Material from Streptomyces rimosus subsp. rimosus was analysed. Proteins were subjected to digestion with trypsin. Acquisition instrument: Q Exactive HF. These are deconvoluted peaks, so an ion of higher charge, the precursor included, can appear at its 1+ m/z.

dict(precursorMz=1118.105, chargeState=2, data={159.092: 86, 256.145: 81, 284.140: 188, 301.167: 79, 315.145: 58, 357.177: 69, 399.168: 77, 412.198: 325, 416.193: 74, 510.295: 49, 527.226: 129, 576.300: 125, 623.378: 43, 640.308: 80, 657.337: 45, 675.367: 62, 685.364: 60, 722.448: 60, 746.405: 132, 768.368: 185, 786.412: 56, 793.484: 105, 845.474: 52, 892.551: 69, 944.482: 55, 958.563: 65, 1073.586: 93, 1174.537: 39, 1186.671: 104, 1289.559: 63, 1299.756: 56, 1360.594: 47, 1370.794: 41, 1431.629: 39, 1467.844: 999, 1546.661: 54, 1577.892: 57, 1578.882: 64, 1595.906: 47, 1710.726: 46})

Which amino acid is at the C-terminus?
K, lysine.

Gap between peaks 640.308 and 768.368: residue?
Spacing 128.060 -> glutamine (Q), residue mass 128.059.

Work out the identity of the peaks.
y6+ = 576.300, y7+ = 675.367, y8+ = 746.405, y9+ = 845.474, y10+ = 958.563, y11+ = 1073.586, y12+ = 1186.671, y13+ = 1299.756, y14+ = 1370.794, y15+ = 1467.844, y16+ = 1595.906, b3+ = 357.177, b5+ = 640.308, b6+ = 768.368, y16-H2O+ = 1577.892, y16-NH3+ = 1578.882, PW-CO internal = 256.145, PW internal = 284.140, WQ internal = 315.145, DPW internal = 399.168, PWQ internal = 412.198, PALLD internal = 510.295, QDPW internal = 527.226, PALLDL internal = 623.378, immonium W = 159.092

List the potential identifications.
1) LQDPWQPALLDLVAVSAEAAK [very strong, 99%]

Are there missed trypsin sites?
Count: 0.

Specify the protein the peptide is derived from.
Phosphoenolpyruvate-protein phosphotransferase (ptsI, A0ABY3ZB37), residues 457 to 477.

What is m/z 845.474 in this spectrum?
The ion y9+ gives the peak at m/z 845.474; it corresponds to the last 9 residues (VAVSAEAAK), charge 1+.